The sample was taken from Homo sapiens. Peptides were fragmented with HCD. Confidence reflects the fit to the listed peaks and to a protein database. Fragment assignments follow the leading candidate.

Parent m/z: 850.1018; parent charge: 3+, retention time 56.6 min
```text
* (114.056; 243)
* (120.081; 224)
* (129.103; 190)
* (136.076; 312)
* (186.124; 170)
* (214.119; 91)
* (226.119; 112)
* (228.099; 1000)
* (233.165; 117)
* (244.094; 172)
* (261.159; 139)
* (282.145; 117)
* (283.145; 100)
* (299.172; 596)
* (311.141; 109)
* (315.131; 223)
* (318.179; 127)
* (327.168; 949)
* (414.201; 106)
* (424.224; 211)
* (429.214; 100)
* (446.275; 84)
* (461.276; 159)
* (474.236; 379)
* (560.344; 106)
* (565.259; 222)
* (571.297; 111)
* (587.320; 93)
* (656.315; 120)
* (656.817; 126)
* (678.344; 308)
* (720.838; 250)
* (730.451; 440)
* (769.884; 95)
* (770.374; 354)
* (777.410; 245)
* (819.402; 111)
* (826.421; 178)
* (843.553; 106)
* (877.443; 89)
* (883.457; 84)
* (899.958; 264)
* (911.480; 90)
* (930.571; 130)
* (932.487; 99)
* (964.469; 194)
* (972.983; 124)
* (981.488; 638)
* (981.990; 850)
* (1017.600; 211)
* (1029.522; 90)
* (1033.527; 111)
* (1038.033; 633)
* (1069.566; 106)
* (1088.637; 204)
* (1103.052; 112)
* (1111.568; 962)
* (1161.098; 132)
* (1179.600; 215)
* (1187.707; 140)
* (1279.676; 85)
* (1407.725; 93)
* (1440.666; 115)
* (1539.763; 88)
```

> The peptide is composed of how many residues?
Its length is 22 residues.

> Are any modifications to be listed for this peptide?
Yes, it carries acetylation on the N-terminus.

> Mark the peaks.
114.056 [b1], 120.081 [immonium F], 129.103 [y1-H2O], 136.076 [immonium Y], 186.124 [y2-H2O], 214.119 [int(NV)], 228.099 [b2], 233.165 [int(FI-CO)], 261.159 [int(FI)], 283.145 [int(YF-CO)], 299.172 [a3], 311.141 [int(YF)], 318.179 [y3], 327.168 [b3], 424.224 [int(FIY)], 429.214 [int(EKNG)], 446.275 [y4], 474.236 [b4], 571.297 [int(FIYF)], 587.320 [b5], 769.884 [y14++], 826.421 [y15++], 877.443 [y8], 899.958 [y16++], 964.469 [y9], 972.983 [y17-NH3++], 981.488 [y17++], 981.990 [y17++ M+1], 1029.522 [y18-NH3++], 1038.033 [y18++], 1103.052 [y19-NH3++], 1111.568 [y19++], 1161.098 [y20++], 1179.600 [y11], 1407.725 [y13]

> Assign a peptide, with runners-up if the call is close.
[Acetyl]-ANVFIYFIMEVSKSSSQEKNGK (99%)

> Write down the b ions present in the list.
b1, b2, b3, b4 and b5.

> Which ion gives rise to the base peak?
For m/z 228.099, the assignment is b2: the first 2 residues (AN), charge 1+.

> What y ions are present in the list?
y3, y4, y8, y9, y11, y13, y14, y15, y16, y17, y18, y19 and y20.